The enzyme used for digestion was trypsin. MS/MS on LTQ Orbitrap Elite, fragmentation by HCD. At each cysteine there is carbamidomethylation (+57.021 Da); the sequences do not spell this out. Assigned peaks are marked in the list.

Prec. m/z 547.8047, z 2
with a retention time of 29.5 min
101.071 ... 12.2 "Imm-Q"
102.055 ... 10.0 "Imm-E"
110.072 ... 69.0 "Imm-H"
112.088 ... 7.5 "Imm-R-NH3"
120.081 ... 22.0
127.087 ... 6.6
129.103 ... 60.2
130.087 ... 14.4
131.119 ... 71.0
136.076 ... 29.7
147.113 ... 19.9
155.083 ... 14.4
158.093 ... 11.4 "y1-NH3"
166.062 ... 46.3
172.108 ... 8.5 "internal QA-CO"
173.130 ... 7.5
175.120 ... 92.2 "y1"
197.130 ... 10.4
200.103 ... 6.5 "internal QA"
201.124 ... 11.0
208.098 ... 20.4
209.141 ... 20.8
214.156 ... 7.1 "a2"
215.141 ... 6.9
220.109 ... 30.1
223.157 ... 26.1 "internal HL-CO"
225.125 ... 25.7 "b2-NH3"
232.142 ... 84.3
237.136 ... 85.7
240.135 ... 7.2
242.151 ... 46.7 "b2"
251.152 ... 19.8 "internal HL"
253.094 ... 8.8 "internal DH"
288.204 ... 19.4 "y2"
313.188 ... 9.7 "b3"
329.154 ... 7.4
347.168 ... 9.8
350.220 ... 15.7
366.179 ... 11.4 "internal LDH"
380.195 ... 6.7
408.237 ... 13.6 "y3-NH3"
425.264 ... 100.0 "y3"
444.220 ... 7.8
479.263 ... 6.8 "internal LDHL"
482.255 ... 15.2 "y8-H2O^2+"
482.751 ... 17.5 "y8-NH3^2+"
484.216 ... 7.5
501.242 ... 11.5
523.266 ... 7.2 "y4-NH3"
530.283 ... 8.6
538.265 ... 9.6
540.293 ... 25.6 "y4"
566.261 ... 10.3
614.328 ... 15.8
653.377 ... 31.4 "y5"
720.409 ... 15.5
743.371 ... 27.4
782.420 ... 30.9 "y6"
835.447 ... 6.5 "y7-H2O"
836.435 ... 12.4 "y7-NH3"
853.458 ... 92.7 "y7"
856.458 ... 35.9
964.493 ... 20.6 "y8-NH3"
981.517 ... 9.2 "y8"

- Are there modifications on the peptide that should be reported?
  No, none to report.

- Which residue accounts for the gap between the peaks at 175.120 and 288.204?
  A residue mass of 113.084, that of leucine or isoleucine (L/I), matches the observed gap of 113.084.

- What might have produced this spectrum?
  LQAELDHLR
Confidence: 99%
Not ruled out: none

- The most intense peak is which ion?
  The m/z 425.264 peak is y3, meaning the last 3 residues (HLR), charge 1+.